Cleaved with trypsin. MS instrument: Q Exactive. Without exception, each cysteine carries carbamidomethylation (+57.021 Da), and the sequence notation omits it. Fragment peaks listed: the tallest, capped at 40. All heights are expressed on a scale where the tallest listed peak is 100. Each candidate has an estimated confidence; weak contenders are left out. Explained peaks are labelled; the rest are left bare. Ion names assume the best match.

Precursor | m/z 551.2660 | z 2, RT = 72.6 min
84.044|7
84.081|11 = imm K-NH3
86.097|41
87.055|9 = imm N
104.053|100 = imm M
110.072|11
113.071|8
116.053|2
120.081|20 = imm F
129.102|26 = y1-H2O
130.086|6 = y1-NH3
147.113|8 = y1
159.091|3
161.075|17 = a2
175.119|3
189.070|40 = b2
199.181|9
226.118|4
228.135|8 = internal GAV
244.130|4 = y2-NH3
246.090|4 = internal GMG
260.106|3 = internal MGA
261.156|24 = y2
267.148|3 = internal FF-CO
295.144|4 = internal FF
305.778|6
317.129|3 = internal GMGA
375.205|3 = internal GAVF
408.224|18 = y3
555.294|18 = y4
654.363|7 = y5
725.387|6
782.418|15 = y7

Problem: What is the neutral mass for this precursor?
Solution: It is 1100.517 Da, since (m/z − 1.00728) × 2 gives that value.

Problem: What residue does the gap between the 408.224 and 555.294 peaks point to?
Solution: The residue matching the gap of 147.070 is phenylalanine (F), residue mass 147.068.

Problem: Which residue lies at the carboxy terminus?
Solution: Lysine (K).

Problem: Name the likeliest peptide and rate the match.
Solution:
1. MGMGAVFFNK [high, 99%]

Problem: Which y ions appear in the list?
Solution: y1, y2, y3, y4, y5 and y7.

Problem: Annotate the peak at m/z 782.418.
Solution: m/z 782.418, ion y7, the last 7 residues (GAVFFNK), charge 1+.